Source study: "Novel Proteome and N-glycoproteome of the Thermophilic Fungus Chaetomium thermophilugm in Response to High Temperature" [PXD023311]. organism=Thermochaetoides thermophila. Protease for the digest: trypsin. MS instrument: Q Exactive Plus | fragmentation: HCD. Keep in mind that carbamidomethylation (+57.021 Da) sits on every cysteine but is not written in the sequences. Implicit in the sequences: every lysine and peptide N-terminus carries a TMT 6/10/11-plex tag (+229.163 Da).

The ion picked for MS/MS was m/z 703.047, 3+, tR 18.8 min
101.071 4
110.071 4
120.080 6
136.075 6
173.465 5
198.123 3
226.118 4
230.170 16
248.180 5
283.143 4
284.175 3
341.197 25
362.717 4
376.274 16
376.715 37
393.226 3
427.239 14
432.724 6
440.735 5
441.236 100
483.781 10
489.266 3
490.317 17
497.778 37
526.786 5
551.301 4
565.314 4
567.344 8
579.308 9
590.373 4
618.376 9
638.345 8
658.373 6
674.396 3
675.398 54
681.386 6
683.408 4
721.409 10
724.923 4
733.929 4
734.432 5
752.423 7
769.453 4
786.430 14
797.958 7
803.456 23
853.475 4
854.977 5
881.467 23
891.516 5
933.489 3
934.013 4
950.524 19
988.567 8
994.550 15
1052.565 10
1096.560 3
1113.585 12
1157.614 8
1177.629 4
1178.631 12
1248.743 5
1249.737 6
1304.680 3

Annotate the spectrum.
- imm. Q, 101.071
- imm. H, 110.071
- imm. F, 120.080
- imm. Y, 136.075
- cleaved tag, 230.170
- b3++, 284.175
- b4++, 341.197
- y1+, 376.274
- b5++, 376.715
- b6-NH3++, 432.724
- b6++, 441.236
- b7-NH3++, 489.266
- y2+, 490.317
- b7++, 497.778
- b3+, 567.344
- b8++, 579.308
- y3+, 618.376
- y4-NH3+, 658.373
- y4+, 675.398
- b4+, 681.386
- b5+, 752.423
- y5-NH3+, 786.430
- y5+, 803.456
- a6+, 853.475
- b6+, 881.467
- y6-NH3+, 933.489
- y6+, 950.524
- b7+, 994.550
- y7-NH3+, 1096.560
- y7+, 1113.585
- b8+, 1157.614
- b9+, 1304.680

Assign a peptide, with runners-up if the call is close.
LSHNAEIYFQGQNK
Reliability: firm, 99%
Other contenders: none

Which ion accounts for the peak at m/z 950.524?
Assignment for m/z 950.524: y6+, i.e. the last 6 residues (FQGQNK), charge 1+.

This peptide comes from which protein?
Putative FAD binding protein (CTHT_0046740, G0S9Q6, Chaetomium thermophilum), residues 58 to 71.